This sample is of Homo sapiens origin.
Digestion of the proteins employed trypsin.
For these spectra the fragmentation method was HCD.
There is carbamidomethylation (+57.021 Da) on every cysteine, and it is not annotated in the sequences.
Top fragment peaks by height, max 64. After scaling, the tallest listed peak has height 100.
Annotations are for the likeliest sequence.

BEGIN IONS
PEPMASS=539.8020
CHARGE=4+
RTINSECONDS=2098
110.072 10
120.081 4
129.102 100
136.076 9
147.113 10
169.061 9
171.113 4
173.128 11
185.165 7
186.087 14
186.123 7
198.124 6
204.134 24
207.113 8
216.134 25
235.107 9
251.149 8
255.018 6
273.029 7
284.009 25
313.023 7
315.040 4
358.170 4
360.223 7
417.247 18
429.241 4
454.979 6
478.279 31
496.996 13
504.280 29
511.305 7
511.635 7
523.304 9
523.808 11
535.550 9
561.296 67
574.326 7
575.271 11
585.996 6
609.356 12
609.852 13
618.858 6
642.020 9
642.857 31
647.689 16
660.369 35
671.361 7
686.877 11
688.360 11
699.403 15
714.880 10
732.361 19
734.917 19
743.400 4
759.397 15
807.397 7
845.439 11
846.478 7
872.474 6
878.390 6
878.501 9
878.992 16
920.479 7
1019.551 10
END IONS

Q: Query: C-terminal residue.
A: Lysine [K].

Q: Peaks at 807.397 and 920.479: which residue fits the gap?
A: Observed difference: 113.082. Matching residue: leucine or isoleucine (L/I). Residue mass: 113.084.

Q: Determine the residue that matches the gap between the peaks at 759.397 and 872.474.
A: The peaks are 113.077 apart, matching leucine or isoleucine (L/I) with residue mass 113.084.

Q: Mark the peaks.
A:
147.113 → y1
204.134 → y2
360.223 → y4
417.247 → y5
504.280 → y6
561.296 → y7
660.369 → y8
807.397 → y9
920.479 → y10
1019.551 → y11
574.326 → y12^2+
642.857 → y13^2+
699.403 → y14^2+
734.917 → y15^2+
878.501 → y18^2+
585.996 → y18^3+
647.689 → y20^3+
216.134 → b2
575.271 → b6
688.360 → b7
759.397 → b8
872.474 → b9
618.858 → b12^2+
129.102 → y1-18
186.123 → y2-18
743.400 → y9-64
198.124 → b2-18
609.852 → b12-18^2+
535.550 → precursor-17^4+
186.087 → int(GQ)
251.149 → int(LH)
110.072 → immonium H

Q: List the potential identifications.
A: SKGQSSLALHKVIM[Oxidation]VGSGGVGK 0.99

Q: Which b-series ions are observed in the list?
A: b2, b6, b7, b8, b9 and b12.

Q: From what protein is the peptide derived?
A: Ras-related protein Ral-B (RALB, P11234), residues 6 to 27.